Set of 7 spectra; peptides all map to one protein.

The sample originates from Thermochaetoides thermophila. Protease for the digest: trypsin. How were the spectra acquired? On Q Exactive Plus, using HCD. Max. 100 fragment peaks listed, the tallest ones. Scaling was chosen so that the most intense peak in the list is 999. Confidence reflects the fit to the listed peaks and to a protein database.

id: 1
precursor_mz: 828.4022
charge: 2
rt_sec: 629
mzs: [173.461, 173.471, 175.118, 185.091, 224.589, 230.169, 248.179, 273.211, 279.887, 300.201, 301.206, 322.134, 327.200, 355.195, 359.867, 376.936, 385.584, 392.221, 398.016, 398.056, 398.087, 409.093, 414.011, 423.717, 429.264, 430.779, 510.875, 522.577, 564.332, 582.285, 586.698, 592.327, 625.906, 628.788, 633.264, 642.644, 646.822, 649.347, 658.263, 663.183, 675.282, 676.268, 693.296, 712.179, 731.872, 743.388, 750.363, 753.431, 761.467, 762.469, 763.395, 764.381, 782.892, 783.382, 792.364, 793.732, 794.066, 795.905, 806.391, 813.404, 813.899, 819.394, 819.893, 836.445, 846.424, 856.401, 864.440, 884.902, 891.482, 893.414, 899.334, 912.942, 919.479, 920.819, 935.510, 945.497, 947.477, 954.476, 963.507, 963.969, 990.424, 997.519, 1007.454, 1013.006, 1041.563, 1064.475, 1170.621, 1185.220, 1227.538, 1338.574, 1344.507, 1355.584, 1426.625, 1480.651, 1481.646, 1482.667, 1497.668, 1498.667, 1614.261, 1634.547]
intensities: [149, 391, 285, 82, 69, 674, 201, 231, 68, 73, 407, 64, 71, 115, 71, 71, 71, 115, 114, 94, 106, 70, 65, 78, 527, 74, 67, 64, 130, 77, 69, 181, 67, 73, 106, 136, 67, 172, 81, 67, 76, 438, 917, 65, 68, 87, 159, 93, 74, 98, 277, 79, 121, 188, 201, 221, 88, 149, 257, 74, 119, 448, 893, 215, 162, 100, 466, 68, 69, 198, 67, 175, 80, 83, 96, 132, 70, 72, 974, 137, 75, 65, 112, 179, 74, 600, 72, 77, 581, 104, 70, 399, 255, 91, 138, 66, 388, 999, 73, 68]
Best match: (+229.16)-AQYGNTVPSSC(+57.02)SR (prob. 0.99)
Peak annotations: y1 (175.118) | y6 (693.296) | y7 (792.364) | y8 (893.414) | y9 (1007.454) | y10 (1064.475) | y11 (1227.538) | y12 (1355.584) | b1 (301.206) | b2 (429.264) | b3 (592.327) | b4 (649.347) | b5 (763.395) | b6 (864.440) | b7 (963.507) | y6-H2O (675.282) | y6-NH3 (676.268) | y9-NH3 (990.424) | y12-NH3 (1338.574) | b6-H2O (846.424) | b7-H2O (945.497) | a1 (273.211) | a3 (564.332) | a6 (836.445) | a7 (935.510) | p-H2O++ (819.394) | p-NH3++ (819.893) | internal PS (185.091) | cleaved tag (230.169)

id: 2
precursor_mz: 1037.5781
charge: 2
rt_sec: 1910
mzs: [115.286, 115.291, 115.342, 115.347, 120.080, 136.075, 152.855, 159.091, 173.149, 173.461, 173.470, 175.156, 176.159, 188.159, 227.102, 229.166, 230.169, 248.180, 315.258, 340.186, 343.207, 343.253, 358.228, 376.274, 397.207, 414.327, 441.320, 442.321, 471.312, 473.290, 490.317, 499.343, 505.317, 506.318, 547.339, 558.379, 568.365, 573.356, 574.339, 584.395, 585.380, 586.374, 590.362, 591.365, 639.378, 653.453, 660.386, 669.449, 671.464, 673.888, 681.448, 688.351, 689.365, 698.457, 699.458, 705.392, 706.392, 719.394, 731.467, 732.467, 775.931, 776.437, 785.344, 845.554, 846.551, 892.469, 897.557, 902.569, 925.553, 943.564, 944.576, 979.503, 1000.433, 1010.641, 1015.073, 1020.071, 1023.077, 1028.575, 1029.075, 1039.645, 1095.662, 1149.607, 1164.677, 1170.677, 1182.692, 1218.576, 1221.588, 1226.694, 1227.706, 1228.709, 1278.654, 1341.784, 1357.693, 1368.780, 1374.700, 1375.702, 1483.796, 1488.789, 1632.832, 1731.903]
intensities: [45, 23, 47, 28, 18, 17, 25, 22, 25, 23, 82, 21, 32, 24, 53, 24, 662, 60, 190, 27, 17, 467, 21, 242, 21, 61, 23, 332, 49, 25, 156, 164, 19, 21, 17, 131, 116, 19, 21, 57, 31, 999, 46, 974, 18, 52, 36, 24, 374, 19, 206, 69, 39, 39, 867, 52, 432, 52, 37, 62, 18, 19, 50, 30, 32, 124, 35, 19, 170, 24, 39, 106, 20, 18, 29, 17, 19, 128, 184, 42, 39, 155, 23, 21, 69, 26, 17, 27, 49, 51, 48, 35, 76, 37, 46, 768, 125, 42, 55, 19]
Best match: (+229.16)-LVGSIPELGSWN(+0.98)TNK(+229.16) (prob. 0.99)
Peak annotations: y1 (376.274) | y2 (490.317) | y3 (591.365) | y4 (706.392) | y5 (892.469) | y6 (979.503) | y8 (1149.607) | y9 (1278.654) | y10 (1375.702) | y10++ (688.351) | y11 (1488.789) | y13 (1632.832) | y14 (1731.903) | b1 (343.253) | b2 (442.321) | b3 (499.343) | b4 (586.374) | b5 (699.458) | b7 (925.553) | b9 (1095.662) | b10 (1182.692) | b11 (1368.780) | b12 (1483.796) | y2-NH3 (473.290) | y3-H2O (573.356) | y3-NH3 (574.339) | y4-NH3 (689.365) | y10-H2O (1357.693) | b4-H2O (568.365) | b5-H2O (681.448) | b10-H2O (1164.677) | a1 (315.258) | a2 (414.327) | a4 (558.379) | a5 (671.464) | a7 (897.557) | p-H2O++ (1028.575) | p-NH3++ (1029.075) | internal PE (227.102) | internal IPE (340.186) | internal PELG (397.207) | W immonium (159.091) | cleaved tag (230.169)

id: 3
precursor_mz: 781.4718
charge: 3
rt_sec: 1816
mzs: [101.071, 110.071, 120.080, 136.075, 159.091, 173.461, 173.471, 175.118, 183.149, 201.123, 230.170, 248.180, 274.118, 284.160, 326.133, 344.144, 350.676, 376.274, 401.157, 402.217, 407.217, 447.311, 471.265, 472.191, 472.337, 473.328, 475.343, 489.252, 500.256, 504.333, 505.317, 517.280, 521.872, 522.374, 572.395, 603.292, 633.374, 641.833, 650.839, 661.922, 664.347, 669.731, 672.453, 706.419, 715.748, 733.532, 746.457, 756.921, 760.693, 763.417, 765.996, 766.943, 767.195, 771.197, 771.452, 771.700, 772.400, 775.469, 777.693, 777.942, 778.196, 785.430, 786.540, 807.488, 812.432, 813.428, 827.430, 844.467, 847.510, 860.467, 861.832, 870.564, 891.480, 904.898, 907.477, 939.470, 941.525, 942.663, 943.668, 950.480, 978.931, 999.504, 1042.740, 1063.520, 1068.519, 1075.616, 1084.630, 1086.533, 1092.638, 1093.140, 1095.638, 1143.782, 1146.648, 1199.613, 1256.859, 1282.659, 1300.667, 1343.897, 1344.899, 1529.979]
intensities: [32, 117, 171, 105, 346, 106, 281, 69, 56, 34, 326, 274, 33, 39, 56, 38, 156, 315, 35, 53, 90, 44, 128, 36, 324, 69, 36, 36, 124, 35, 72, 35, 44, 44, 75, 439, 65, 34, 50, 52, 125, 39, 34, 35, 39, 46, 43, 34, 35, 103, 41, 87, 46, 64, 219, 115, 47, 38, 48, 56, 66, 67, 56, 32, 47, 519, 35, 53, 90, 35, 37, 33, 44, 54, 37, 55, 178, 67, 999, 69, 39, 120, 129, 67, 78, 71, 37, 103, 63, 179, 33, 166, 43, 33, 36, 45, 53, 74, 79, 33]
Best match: (+229.16)-GDSNPLWSITVPLK(+229.16)K(+229.16) (prob. 0.99)
Peak annotations: y1 (376.274) | y2 (733.532) | y4 (943.668) | y4++ (472.337) | y5 (1042.740) | y5++ (521.872) | y6 (1143.782) | y6++ (572.395) | y7 (1256.859) | y8 (1343.897) | y8++ (672.453) | y9 (1529.979) | y11++ (870.564) | b2 (402.217) | b3 (489.252) | b4 (603.292) | b6 (813.428) | b7 (999.504) | b8 (1086.533) | b9 (1199.613) | b10 (1300.667) | b8-H2O (1068.519) | b10-H2O (1282.659) | a6 (785.430) | p-H2O+++ (775.469) | internal SI (201.123) | internal WS (274.118) | W immonium (159.091) | cleaved tag (230.170) | y5++ M+1 (522.374) | y8 M+1 (1344.899)

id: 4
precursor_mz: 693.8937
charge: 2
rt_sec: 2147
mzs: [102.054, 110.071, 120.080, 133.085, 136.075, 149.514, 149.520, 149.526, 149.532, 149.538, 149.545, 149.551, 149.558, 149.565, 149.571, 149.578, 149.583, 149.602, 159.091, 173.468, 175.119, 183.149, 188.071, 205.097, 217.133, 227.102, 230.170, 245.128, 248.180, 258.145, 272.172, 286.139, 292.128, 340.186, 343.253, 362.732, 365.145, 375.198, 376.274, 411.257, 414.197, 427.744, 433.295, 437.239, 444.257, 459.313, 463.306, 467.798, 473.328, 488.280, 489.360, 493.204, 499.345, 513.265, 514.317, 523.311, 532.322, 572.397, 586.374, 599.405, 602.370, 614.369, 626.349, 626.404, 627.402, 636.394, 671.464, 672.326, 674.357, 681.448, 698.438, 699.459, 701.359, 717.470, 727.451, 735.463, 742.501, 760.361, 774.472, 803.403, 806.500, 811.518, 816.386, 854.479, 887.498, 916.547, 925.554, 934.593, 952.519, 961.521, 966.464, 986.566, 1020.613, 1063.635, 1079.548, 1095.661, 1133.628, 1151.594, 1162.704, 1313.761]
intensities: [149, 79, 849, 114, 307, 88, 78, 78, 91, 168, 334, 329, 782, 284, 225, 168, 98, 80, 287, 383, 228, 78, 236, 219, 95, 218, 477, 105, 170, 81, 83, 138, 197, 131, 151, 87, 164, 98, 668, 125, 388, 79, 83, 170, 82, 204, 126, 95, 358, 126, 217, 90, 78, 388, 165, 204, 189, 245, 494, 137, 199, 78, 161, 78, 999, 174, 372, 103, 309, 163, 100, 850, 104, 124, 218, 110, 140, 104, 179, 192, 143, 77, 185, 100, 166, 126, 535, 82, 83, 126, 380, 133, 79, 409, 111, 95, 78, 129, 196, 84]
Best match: (+229.16)-LVGSIPELGSW (prob. 0.99)
Peak annotations: y1 (205.097) | y2 (292.128) | b1 (343.253) | b3 (499.345) | b4 (586.374) | b5 (699.459) | b7 (925.554) | b9 (1095.661) | b5-H2O (681.448) | a5 (671.464) | E immonium (102.054) | W immonium (159.091) | cleaved tag (230.170)

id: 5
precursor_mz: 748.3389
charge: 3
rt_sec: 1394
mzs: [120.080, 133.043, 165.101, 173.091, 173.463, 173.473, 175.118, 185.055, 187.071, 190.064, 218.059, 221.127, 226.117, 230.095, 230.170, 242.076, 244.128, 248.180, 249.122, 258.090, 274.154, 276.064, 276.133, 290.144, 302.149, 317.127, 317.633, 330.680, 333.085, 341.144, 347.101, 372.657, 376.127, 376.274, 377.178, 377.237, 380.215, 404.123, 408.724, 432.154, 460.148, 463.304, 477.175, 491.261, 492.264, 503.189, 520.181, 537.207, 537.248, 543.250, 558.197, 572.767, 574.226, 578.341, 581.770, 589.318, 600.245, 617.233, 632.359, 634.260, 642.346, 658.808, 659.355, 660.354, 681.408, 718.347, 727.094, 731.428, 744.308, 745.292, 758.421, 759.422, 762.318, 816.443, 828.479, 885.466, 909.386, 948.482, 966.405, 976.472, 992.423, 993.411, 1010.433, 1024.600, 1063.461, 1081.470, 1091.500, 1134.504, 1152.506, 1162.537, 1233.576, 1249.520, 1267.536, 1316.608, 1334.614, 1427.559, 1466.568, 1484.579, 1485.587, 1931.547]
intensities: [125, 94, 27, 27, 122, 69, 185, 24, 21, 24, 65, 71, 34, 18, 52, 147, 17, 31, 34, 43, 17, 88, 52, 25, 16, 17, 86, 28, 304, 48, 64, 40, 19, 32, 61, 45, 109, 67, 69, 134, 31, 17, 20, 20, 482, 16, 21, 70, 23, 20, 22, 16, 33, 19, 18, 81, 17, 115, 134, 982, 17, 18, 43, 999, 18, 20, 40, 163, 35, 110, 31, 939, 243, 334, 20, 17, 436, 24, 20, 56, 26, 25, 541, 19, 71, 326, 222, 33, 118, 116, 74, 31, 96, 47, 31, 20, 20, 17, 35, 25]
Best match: (+229.16)-FDPAVGC(+57.02)DAATFQPC(+57.02)SDR (prob. 0.99)
Peak annotations: y1 (175.118) | y2 (290.144) | y3 (377.178) | y4 (537.207) | y5 (634.260) | y5++ (317.633) | y6 (762.318) | y7 (909.386) | y8 (1010.433) | y9 (1081.470) | y10 (1152.506) | y11 (1267.536) | y12 (1427.559) | y13 (1484.579) | b1 (377.237) | b2 (492.264) | b3 (589.318) | b4 (660.354) | b5 (759.422) | b6 (816.443) | b7 (976.472) | b8 (1091.500) | b9 (1162.537) | b10 (1233.576) | b11 (1334.614) | y4-NH3 (520.181) | y5-NH3 (617.233) | y6-H2O (744.308) | y6-NH3 (745.292) | y6-H2O++ (372.657) | y8-H2O (992.423) | y8-NH3 (993.411) | y9-H2O (1063.461) | y10-H2O (1134.504) | y11-H2O (1249.520) | y13-H2O (1466.568) | b4-H2O (642.346) | b11-H2O (1316.608) | a4 (632.359) | a5 (731.428) | a7 (948.482) | internal AT (173.091) | internal DA (187.071) | internal GC(+57.02)-CO (190.064) | internal GC(+57.02) (218.059) | internal TF-CO (221.127) | internal QP (226.117) | internal PC(+57.02)-CO (230.095) | internal AAT (244.128) | internal TF (249.122) | internal PC(+57.02) (258.090) | internal C(+57.02)D (276.064) | internal FQ (276.133) | internal VGC(+57.02) (317.127) | internal GC(+57.02)D (333.085) | internal C(+57.02)DA (347.101) | internal GC(+57.02)DA (404.123) | internal VGC(+57.02)D (432.154) | internal PC(+57.02)SD (460.148) | internal PAVGC(+57.02)D (600.245) | F immonium (120.080) | C(cam) immonium (133.043) | cleaved tag (230.170)

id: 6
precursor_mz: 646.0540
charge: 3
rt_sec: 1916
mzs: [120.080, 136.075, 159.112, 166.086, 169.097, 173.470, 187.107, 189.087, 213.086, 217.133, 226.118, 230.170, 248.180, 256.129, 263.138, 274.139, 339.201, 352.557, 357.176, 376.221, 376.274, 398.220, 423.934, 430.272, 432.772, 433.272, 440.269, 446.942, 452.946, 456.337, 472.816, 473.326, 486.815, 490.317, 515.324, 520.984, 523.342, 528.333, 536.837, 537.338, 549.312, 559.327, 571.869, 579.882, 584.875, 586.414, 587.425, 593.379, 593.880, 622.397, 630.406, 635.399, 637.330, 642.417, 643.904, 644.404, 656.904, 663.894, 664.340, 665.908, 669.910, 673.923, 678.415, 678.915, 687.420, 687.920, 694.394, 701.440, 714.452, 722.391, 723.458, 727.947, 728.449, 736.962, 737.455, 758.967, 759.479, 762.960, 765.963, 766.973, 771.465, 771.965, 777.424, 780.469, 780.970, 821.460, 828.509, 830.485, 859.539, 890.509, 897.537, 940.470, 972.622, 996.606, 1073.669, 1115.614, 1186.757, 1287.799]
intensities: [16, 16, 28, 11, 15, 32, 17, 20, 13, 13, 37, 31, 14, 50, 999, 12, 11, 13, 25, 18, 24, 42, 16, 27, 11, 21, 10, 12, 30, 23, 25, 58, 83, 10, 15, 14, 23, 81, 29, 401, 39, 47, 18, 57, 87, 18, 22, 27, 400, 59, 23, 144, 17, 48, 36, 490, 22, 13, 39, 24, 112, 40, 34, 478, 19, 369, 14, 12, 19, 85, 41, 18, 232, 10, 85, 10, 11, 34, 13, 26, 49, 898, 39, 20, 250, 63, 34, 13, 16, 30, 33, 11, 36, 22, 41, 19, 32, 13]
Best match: (+229.16)-K(+229.16)QGSITITSVSLPF (prob. 0.99)
Peak annotations: y1 (166.086) | y2 (263.138) | y3 (376.221) | b1 (587.425) | b4 (859.539) | b4++ (430.272) | b5 (972.622) | b5++ (486.815) | b6 (1073.669) | b6++ (537.338) | b7 (1186.757) | b7++ (593.880) | b8 (1287.799) | b8++ (644.404) | b9++ (687.920) | b10++ (737.455) | b11++ (780.970) | b6-H2O++ (528.333) | b7-H2O++ (584.875) | b8-H2O++ (635.399) | b9-H2O++ (678.915) | b10-H2O++ (728.449) | b11-H2O++ (771.965) | b12-H2O++ (828.509) | internal SV-CO (159.112) | internal SV-H2O (169.097) | internal SV (187.107) | internal TS (189.087) | internal SVS-H2O (256.129) | internal SVS (274.139) | F immonium (120.080) | cleaved tag (230.170)

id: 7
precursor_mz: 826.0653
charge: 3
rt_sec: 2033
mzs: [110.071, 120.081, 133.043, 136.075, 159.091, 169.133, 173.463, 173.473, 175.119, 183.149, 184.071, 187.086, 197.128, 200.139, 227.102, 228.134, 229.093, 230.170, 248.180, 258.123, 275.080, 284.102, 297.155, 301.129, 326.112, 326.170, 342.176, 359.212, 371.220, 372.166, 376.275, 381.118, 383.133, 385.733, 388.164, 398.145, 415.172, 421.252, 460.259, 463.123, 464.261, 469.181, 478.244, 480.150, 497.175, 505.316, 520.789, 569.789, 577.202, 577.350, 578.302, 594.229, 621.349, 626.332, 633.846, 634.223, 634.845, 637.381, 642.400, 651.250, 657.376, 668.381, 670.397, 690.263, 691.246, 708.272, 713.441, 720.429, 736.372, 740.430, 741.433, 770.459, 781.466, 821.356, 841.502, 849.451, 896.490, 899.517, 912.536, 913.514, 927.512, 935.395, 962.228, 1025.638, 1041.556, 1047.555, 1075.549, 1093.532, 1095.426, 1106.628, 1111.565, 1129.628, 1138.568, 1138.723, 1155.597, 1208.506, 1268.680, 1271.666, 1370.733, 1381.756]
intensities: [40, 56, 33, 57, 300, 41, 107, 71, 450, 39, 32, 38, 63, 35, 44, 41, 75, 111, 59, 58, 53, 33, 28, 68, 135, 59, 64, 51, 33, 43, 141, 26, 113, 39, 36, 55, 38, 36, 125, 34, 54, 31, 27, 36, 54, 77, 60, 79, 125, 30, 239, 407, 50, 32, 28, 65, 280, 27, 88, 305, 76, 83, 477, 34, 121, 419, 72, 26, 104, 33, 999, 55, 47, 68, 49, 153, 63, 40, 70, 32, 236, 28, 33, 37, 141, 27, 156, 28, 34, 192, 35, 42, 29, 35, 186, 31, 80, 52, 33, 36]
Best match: (+229.16)-ETPIAWNNLLC(+57.02)NIGGPNGC(+47.98)R (prob. 0.90)
Peak annotations: y1 (175.119) | y2 (326.112) | y3 (383.133) | y4 (497.175) | y5 (594.229) | y6 (651.250) | y7 (708.272) | y8 (821.356) | y9 (935.395) | y10 (1095.426) | y11 (1208.506) | b1 (359.212) | b2 (460.259) | b4 (670.397) | b5 (741.433) | b6 (927.512) | b7 (1041.556) | b8 (1155.597) | b9 (1268.680) | b10 (1381.756) | y4-NH3 (480.150) | y5-NH3 (577.202) | y6-NH3 (634.223) | y7-NH3 (691.246) | b8-NH3 (1138.568) | a4 (642.400) | a5 (713.441) | a6 (899.517) | internal NL-CO (200.139) | internal NL (228.134) | internal NN (229.093) | internal AW (258.123) | internal C(+57.02)N (275.080) | internal WN (301.129) | internal NNL (342.176) | internal AWN (372.166) | internal LC(+57.02)N (388.164) | internal WNN (415.172) | C(cam) immonium (133.043) | W immonium (159.091) | cleaved tag (230.170)

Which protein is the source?
Glucoamylase (CTHT_0002240, G0RZA2, Chaetomium thermophilum).

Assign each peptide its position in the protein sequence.
ETPIAWNNLLCNIGGPNGCR (75-94), FDPAVGCDAATFQPCSDR (327-344), KQGSITITSVSLPF (408-421), AQYGNTVPSSCSR (510-522), LVGSIPELGSW (583-593), LVGSIPELGSWNTNK (583-597), GDSNPLWSITVPLKK (608-622).

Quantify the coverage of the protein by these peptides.
The peptides cover 95 of the 667 residues, i.e. 14%.